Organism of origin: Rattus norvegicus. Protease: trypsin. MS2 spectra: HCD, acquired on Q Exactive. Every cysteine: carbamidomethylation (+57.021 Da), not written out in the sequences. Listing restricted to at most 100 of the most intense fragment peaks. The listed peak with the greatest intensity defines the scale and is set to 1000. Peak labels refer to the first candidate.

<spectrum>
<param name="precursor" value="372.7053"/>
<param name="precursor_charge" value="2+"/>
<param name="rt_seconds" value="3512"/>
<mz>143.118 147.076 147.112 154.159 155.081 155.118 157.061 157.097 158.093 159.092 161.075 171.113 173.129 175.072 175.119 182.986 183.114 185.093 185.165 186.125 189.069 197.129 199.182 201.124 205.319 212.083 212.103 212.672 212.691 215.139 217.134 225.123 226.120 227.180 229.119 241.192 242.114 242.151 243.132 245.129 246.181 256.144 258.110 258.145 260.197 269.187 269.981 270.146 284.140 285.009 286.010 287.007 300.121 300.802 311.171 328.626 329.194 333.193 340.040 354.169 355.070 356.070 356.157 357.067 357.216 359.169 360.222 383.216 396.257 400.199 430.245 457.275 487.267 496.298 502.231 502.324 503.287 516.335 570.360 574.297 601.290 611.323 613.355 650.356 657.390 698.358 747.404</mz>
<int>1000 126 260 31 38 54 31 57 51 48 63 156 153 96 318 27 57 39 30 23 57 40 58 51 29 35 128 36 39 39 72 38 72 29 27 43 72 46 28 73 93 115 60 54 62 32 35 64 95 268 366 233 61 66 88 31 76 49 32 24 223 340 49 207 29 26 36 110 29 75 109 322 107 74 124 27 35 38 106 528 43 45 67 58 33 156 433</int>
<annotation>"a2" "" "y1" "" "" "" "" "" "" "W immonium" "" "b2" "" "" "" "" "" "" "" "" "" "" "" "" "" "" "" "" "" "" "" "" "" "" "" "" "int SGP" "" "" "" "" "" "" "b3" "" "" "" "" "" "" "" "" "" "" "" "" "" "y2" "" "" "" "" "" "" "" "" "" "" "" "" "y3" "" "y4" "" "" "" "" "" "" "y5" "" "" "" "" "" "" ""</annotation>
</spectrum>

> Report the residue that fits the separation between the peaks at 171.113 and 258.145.
A residue mass of 87.032, that of serine (S), matches the observed gap of 87.032.

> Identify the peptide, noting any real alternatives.
  GISGPWK: 0.95
Likely interfering peptide: MGMPSDLAHR, charge 3, m/z 372.18; its peaks: 175.119 is y1, 189.069 is b2, 383.216 is y3, 496.298 is y4, 611.323 is y5, 698.358 is y6